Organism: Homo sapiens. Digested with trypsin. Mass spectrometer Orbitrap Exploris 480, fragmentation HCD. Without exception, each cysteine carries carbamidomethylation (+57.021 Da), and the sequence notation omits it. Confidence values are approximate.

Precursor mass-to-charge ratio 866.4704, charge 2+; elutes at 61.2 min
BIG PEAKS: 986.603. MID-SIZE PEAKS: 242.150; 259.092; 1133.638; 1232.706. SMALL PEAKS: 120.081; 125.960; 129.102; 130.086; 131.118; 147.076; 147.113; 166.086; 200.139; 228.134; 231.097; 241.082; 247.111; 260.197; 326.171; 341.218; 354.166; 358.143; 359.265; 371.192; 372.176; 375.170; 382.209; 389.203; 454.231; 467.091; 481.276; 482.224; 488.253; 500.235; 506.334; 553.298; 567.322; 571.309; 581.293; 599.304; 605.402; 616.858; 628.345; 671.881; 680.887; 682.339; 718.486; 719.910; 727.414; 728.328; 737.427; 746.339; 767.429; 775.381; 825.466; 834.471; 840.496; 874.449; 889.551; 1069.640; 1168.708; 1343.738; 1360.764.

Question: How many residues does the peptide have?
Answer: 15 residues long.

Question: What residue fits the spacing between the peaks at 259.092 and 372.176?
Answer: Delta = 113.084; match: leucine or isoleucine (L/I) (residue mass 113.084).

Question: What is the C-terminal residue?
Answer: Lysine, written K.

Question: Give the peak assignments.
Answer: [(147.113, "y_1"), (260.197, "y_2"), (359.265, "y_3"), (506.334, "y_4"), (605.402, "y_5"), (718.486, "y_6"), (889.551, "y_8"), (986.603, "y_9"), (1133.638, "y_10"), (567.322, "y_10++"), (1232.706, "y_11"), (616.858, "y_11++"), (1360.764, "y_12"), (680.887, "y_12++"), (737.427, "y_13++"), (259.092, "b_2"), (372.176, "b_3"), (500.235, "b_4"), (599.304, "b_5"), (746.339, "b_6"), (129.102, "y_1-H2O"), (130.086, "y_1-NH3"), (1069.640, "y_10-CH4SO"), (1168.708, "y_11-CH4SO"), (1343.738, "y_12-NH3"), (241.082, "b_2-H2O"), (354.166, "b_3-H2O"), (482.224, "b_4-H2O"), (581.293, "b_5-H2O"), (682.339, "b_6-CH4SO"), (728.328, "b_6-H2O"), (231.097, "a_2"), (571.309, "a_5"), (834.471, "parent-CH4SO++"), (200.139, "int QV-CO"), (228.134, "int QV"), (242.150, "int LQ"), (247.111, "int VM[Oxidation]"), (341.218, "int LQV"), (371.192, "int ELQ"), (375.170, "int QVM[Oxidation]"), (382.209, "int PGNI"), (481.276, "int PGNIV"), (488.253, "int LQVM[Oxidation]"), (628.345, "int PGNIVF"), (120.081, "immonium F")]

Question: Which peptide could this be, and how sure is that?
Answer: EELQVM[Oxidation]PGNIVFVLK
Assignment confidence: 0.99

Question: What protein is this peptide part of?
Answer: Neutrophil cytosol factor 2 (NCF2, P19878), residues 257 to 271.

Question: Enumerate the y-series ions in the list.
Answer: y1, y2, y3, y4, y5, y6, y8, y9, y10, y11, y12 and y13.

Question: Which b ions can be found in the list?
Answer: b2, b3, b4, b5 and b6.